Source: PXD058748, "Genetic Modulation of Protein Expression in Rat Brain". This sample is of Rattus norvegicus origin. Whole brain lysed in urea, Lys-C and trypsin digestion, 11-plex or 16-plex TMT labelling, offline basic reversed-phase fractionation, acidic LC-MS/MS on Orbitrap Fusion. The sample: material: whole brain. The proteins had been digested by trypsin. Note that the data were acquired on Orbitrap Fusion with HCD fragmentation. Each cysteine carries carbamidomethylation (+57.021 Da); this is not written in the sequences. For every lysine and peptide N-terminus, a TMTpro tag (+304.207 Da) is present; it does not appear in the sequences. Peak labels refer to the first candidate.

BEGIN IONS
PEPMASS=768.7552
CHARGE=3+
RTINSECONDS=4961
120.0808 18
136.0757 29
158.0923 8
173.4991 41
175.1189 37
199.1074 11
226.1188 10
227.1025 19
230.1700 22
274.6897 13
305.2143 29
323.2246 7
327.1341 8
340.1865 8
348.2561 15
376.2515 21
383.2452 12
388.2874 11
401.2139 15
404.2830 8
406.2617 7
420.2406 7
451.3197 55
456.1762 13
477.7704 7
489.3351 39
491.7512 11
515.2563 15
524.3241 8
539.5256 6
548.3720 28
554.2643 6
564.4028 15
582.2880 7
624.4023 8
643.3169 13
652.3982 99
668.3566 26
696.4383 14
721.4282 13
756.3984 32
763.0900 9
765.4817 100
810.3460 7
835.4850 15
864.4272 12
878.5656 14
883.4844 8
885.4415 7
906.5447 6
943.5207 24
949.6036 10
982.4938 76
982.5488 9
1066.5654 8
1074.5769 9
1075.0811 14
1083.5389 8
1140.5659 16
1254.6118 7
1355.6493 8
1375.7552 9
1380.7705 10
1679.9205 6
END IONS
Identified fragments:
| m/z | ion |
|---|---|
| 175.1189 | y1 +R |
| 401.2139 | y3 +PE |
| 515.2563 | y4 +N |
| 643.3169 | y5 +Q |
| 756.3984 | y6 +L |
| 885.4415 | y7 +E |
| 982.4938 | y8 +P |
| 491.7512 | y8++ |
| 1083.5389 | y9 +T |
| 1140.5659 | y10 +G |
| 1254.6118 | y11 +N |
| 1355.6493 | y12 +T |
| 376.2515 | b1 +A |
| 489.3351 | b2 +L |
| 652.3982 | b3 +Y |
| 765.4817 | b4 +L |
| 878.5656 | b5 +I |
| 949.6036 | b6 +A |
| 158.0923 | y1-NH3 |
| 348.2561 | a1 |
| 624.4023 | a3 |
| 199.1074 | internal TP |
| 227.1025 | internal PE |
| 340.1865 | internal PEL |
| 582.2880 | internal PELQN |
| 136.0757 | immonium Y |
| 305.2143 | cleaved tag |
Rank 1: ALYLIATNGTPELQNPER
Confidence: 0.99
Calculated monoisotopic mass: 2303.2446 Da
Precursor error: -0.4 ppm
Bond coverage: 16 of 17
Protein: Serine/threonine-protein kinase PAK 3 (Pak3, Q62829)
Protein positions: 470-487
Measured neutral mass: 2303.244 Da
Residues whose order the peaks leave open: P16-E17